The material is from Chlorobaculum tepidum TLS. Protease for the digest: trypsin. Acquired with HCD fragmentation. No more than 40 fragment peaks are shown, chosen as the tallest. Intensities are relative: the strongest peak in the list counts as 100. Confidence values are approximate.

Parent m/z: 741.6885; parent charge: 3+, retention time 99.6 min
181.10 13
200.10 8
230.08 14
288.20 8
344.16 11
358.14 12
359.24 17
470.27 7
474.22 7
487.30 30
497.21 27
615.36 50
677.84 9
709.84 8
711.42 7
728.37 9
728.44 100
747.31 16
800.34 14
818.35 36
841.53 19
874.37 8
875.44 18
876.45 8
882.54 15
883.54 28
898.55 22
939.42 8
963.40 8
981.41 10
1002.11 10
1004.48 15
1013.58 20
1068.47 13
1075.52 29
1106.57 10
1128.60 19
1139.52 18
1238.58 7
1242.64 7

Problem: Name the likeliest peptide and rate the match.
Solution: KTEDGSEAYNDN(deam)GILQQAIR (99%)

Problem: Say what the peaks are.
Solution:
mz,ion
728.44,y6
615.36,y5
818.35,b8
487.30,y4
898.55,y8
1013.58,y9
841.53,y7
1128.60,y10
359.24,y3
747.31,b7
230.08,internal ND
800.34,b8-18
981.41,b9
288.20,y2
963.40,b9-18
200.10,internal QA
1242.64,y11
470.27,y4-17
474.22,b4
711.42,y6-17

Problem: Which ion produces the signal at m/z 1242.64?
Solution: What appears at m/z 1242.64 is y11, namely the last 11 residues (NDNGILQQAIR), charge 1+.